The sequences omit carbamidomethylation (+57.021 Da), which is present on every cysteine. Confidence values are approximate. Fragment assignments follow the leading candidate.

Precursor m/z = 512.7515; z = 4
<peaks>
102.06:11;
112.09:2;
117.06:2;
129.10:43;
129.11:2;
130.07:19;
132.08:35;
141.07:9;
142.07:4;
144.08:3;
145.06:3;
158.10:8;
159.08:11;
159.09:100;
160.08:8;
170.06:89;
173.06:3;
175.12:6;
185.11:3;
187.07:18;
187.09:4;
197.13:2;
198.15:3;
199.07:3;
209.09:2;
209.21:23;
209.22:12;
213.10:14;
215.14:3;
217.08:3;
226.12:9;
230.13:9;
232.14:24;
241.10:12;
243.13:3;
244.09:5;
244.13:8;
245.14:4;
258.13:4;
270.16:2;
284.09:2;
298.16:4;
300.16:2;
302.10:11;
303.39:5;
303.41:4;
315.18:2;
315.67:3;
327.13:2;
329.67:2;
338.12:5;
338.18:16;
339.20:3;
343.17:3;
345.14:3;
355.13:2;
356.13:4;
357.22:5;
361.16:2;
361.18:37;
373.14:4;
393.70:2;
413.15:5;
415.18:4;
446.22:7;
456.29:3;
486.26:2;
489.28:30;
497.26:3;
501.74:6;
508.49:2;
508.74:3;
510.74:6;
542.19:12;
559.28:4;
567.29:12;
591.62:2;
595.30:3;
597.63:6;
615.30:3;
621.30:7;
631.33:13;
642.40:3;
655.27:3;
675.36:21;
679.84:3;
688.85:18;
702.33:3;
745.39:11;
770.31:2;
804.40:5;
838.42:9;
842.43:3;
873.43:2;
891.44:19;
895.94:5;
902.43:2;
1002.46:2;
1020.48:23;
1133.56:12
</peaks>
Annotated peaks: {"175.12": "y1 +R", "232.14": "y2 +G", "361.18": "y3 +E", "489.28": "y4 +K", "245.14": "y4++", "675.36": "y5 +W", "338.18": "y5++", "804.40": "y6 +E", "891.44": "y7 +S", "446.22": "y7++", "1020.48": "y8 +E", "510.74": "y8++", "1133.56": "y9 +I", "567.29": "y9++", "631.33": "y10++ +K", "688.85": "y11++ +D", "745.39": "y12++ +I", "497.26": "y12+++", "838.42": "y14++ +GE", "559.28": "y14+++", "895.94": "y15++ +D", "597.63": "y15+++", "621.30": "y16+++ +A", "258.13": "b2 +WA", "343.17": "y3-H2O", "329.67": "y5-NH3++", "393.70": "y6-H2O++", "873.43": "y7-H2O", "1002.46": "y8-H2O", "501.74": "y8-H2O++", "679.84": "y11-H2O++", "230.13": "a2", "508.49": "precursor-NH3++++", "145.06": "int DG-CO", "159.08": "int AD-CO", "173.06": "int DG", "187.07": "int AD", "199.07": "int ES-H2O", "215.14": "int EI-CO", "217.08": "int ES", "243.13": "int EI", "244.09": "int ADG", "244.13": "int DK", "284.09": "int DGE-H2O", "300.16": "int GEI", "302.10": "int DGE", "315.18": "int WK", "357.22": "int IDK", "373.14": "int ADGE", "415.18": "int DGEI", "486.26": "int EIDK", "102.06": "immonium E", "112.09": "immonium R-NH3", "159.09": "immonium W", "508.74": "precursor-NH3++++ isotope"}
Candidates:
* WADGEIDKIESEWKEGR 99%
Formula: C90H134N24O31
Cleavages seen: 15 of 16
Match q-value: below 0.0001
Protein match: ATP synthase subunit b, mitochondrial (ATPsynB, Q94516)
Organism: Drosophila melanogaster
Measured neutral mass: 2046.977 Da
Residues the ladder does not order: G4-E5

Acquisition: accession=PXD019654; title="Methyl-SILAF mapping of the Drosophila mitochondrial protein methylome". The sample was sourced from Drosophila melanogaster. Proteolytic enzyme: trypsin. Fragmented using HCD.